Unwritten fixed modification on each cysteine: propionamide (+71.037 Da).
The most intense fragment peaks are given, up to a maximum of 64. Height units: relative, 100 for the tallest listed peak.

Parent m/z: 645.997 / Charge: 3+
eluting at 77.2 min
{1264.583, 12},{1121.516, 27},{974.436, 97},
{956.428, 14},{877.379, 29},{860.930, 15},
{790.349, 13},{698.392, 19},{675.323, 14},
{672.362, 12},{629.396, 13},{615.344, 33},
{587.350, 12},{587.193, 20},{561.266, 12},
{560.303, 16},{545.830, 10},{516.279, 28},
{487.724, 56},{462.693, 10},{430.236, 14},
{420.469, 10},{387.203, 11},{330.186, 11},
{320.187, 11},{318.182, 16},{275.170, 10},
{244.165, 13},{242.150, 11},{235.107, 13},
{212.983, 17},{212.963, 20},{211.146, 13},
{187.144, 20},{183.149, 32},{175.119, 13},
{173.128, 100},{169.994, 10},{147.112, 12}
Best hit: TVPISFAVFPSDDGDLQK - good, 90%
Mods: none
Molecular formula: C88H134N20O29
Matched intensity: 66%
Bond coverage: 8 of 17
Termini: one end was not made by the enzyme
Fragment ions: 147.112: y1, 275.170: y2, 560.303: y5, 675.323: y6, 790.349: y7, 877.379: y8, 974.436: y9, 487.724: y9(2+), 1121.516: y10, 561.266: y10(2+), 956.428: y9-H2O, 698.392: b7-H2O, 173.128: a2, 235.107: int(SF), 242.150: int(LQ), 318.182: int(FAV), 516.279: int(PISFA), 587.193: int(PSDDGD), 615.344: int(PISFAV)

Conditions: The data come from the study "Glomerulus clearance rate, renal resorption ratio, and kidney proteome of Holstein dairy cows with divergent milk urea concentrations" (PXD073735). The material is from Bos taurus. Experimental condition: strain: German Holstein; material: kidney cortex and medulla; medium: total mixed ration, 15% crude protein. Cleavage enzyme: trypsin. The experiment used Q Exactive HF as its mass spectrometer.